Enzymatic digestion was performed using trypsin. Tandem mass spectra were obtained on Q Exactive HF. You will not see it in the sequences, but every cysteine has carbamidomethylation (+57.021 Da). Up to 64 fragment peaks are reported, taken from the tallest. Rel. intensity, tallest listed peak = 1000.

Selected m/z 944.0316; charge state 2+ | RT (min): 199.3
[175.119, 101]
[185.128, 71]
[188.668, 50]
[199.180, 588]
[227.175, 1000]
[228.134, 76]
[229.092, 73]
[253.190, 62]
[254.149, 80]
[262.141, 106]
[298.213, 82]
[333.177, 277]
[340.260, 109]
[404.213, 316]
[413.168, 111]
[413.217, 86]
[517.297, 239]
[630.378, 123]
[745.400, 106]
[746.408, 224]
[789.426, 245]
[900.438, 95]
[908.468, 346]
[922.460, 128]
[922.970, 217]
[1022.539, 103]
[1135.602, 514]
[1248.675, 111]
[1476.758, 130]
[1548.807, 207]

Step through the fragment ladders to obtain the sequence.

Precursor: m/z 944.0316; charge: 2+; neutral mass: 1886.049 Da.

y series, reading in from the C-terminus, initial value water plus a proton (19.018):
y2 262.141: +243.123 = perhaps D + K, or R + S (order unknown)
y3 333.177: +71.036 = A
y4 404.213: +71.036 = A
y5 517.297: +113.084 = L/I
y6 630.378: +113.081 = L/I
y7 745.400: +115.022 = D
y8 908.468: +163.068 = Y
y10 1135.602: +227.134 = perhaps A + R, or L/I + N, or Q + V (order unknown)
y11 1248.675: +113.073 = L/I
y13 1476.758: +228.083 = perhaps M + P, or N + N (order unknown)
MH+ - last y ion: 410.30 = an open gap

Take a proton (1.007) as the start and read the b series from the N-terminus:
b2 227.175: +226.168 = maybe L/I + L/I
b3 340.260: +113.085 = L/I

Between the cleavages of b 340.260 and y 1476.758, by the precursor mass: 71.05 = A

Putting the steps together: [gap 226.168]LA[gap 228.083]L[gap 227.134]YDLLAA[gap 243.123]. This is not a full sequence. Any L could be I.

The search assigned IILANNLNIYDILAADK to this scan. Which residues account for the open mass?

II accounts for the 226.168 gap (calc. 226.168).
NN accounts for the 228.083 gap (calc. 228.086).
NI accounts for the 227.134 gap (calc. 227.127).
DK accounts for the 243.123 gap (calc. 243.122).
Peptide mass: 1886.051 Da (calculated).

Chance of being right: 0.99
Fragment ions: 262.141 = y2 +DK | 333.177 = y3 +A | 404.213 = y4 +A | 517.297 = y5 +L | 630.378 = y6 +I | 745.400 = y7 +D | 908.468 = y8 +Y | 1135.602 = y10 +NI | 1248.675 = y11 +L | 1476.758 = y13 +NN | 227.175 = b2 +II | 340.260 = b3 +L | 199.180 = a2 | 185.128 = int(LA) | 228.134 = int(NL) | 229.092 = int(NN) | 298.213 = int(ILA)